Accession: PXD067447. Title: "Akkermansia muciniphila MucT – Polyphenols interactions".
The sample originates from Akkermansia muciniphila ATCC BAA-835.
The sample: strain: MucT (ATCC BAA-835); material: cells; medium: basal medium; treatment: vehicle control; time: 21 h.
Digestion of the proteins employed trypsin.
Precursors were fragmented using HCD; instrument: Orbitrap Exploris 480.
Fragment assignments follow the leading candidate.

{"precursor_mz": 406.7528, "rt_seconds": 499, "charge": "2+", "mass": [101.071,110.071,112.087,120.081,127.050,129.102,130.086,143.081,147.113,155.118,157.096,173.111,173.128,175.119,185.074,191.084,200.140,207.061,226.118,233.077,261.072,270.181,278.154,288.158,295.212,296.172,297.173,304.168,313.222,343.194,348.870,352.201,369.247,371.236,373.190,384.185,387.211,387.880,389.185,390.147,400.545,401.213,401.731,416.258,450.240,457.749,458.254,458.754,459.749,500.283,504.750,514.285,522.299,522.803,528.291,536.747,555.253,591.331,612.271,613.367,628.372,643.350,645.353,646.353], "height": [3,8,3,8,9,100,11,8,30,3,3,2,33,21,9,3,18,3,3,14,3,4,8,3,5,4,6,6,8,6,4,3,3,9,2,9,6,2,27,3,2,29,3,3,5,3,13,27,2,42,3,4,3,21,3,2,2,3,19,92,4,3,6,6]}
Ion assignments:
| m/z | ion |
|---|---|
| 175.119 | y1 |
| 401.213 | y3 |
| 500.283 | y4 |
| 613.367 | y5 |
| 371.236 | y6²⁺ |
| 200.140 | b2 |
| 313.222 | b3 |
| 384.185 | y3-NH3 |
| 295.212 | b3-H2O |
| 112.087 | imm R-NH3 |
Best candidate: AKIVPER
Assignment confidence: confident
PTMs: none; Molecular formula: C36H65N11O10; Monoisotopic mass: 811.4916 Da; Precursor error: -0.7 ppm; Explained intensity: 33%; Protein: HlyD family efflux transporter periplasmic adaptor subunit (Amuc_0359, B2UMZ2); Position in protein: 65-71; Taxon: Akkermansia muciniphila; Precursor neutral mass: 811.491 Da; Order not shown by the fragments: P5-E6